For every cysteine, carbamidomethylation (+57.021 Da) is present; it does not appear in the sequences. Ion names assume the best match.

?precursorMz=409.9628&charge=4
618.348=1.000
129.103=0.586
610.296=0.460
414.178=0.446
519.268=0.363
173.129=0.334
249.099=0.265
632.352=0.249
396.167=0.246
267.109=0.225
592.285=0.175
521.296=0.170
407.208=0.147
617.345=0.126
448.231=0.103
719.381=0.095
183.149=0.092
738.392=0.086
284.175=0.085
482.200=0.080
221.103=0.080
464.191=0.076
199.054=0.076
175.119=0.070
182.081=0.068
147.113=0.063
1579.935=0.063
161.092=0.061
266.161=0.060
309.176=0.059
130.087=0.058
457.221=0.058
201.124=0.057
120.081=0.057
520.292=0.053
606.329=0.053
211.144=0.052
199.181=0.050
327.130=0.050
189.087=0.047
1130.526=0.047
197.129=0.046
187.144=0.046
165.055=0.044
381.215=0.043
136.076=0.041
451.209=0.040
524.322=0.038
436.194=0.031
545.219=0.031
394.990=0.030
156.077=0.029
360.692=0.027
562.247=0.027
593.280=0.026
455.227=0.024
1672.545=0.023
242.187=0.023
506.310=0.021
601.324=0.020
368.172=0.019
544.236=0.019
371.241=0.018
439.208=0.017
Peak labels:
- y1-H2O, 129.103
- y5, 610.296
- b3, 414.178
- b2-H2O, 249.099
- b3-H2O, 396.167
- b2, 267.109
- y5-H2O, 592.285
- y6, 738.392
- y2, 284.175
- internal PNDH, 464.191
- y1, 147.113
- y2-H2O, 266.161
- y1-NH3, 130.087
- Imm-F, 120.081
- internal PND, 327.130
- b4, 545.219
- y6-H2O²⁺, 360.692
- internal KPND, 455.227
- internal HFMQ, 544.236
Plausible peptides:
1) EHFMQLIKPNDHK (confidence 0.99)
Chemical formula: C73H113N21O20S; Bonds covered: 7 of 12; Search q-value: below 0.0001; Protein match: Fe-S cluster assembly protein SufB (sufB, A0A0B7GT40); Position in protein: 187-199; Stretches of unproven order: E1-H2, Q5-I7, P9-D11
Likely co-fragmented peptide: TSIAWSR (2+, m/z 410.72): y1 175.119, b2 189.087, y3 448.231, y4 519.268, y5 632.352, y6 719.381

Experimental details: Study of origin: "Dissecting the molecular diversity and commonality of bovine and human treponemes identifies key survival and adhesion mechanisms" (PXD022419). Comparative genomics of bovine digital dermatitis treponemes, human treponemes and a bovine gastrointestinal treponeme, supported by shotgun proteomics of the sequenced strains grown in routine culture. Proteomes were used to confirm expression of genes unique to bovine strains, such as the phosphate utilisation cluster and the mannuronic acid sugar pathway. Experimental condition: organism: Treponema phagedenis; material: cell pellet. Digestion was done with trypsin. Spectra from Q Exactive.